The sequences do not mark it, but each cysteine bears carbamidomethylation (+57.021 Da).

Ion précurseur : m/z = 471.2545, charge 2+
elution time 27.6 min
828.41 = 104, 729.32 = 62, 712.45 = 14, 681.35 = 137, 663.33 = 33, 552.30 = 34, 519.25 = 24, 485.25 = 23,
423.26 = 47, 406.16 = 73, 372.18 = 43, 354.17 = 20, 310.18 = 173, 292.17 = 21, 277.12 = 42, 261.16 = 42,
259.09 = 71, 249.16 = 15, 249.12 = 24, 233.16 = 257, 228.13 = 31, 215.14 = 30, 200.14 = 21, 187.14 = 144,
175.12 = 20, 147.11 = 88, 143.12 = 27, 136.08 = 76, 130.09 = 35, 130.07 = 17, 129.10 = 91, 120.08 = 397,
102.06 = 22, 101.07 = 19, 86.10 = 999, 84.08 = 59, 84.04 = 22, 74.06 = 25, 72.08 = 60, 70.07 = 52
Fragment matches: 86.10 imm(L/I) | 120.08 imm(F) | 233.16 a2+ | 310.18 y2+ | 681.35 y5+ | 828.41 y6+ | 129.10 y1-H2O+ | 147.11 y1+ | 136.08 imm(Y) | 406.16 internal-FEE | 259.09 internal-EE | 84.08 imm(K-NH3) | 423.26 y3+ | 372.18 internal-EEI | 261.16 b2+ | 277.12 internal-FE | 130.09 y1-NH3+ | 552.30 y4+ | 663.33 y5-H2O+ | 519.25 b4+ | 249.12 internal-FE-CO | 102.06 imm(E) | 84.04 imm(E-H2O) | 292.17 y2-H2O+ | 354.17 internal-EEI-H2O
Candidate sequences:
1. LFEEIYK, high
Elemental formula: C46H68N8O13; Precursor error: +4.1 ppm; Intensity explained: 84%; Bonds covered: 6 of 6; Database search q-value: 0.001; Source protein: Cys/Met metabolism pyridoxal-phosphate-dependent protein (Cthe_2799, A3DJ69); Species: Acetivibrio thermocellus; Measured neutral mass: 940.494 Da; Order taken from the database: none

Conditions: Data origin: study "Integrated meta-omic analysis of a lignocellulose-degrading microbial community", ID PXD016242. A cellulose-degrading, methane-producing microbial consortium (SEM1b) enriched from a biogas reactor was grown on spruce cellulose and sampled over its life cycle at eight time points in triplicate flasks. Metaproteomics, with metatranscriptomics and metabolomics, was used to estimate absolute protein and RNA levels and protein-to-RNA ratios per population over time. Sample conditions: organism: SEM1b microbial consortium (Ruminiclostridium thermocellum, Coprothermobacter proteolyticus, Methanothermobacter thermautotrophicus and others); material: cells from culture; medium: spruce cellulose medium; time: 38 h. Digestion protease: trypsin. Acquired on Q Exactive with HCD.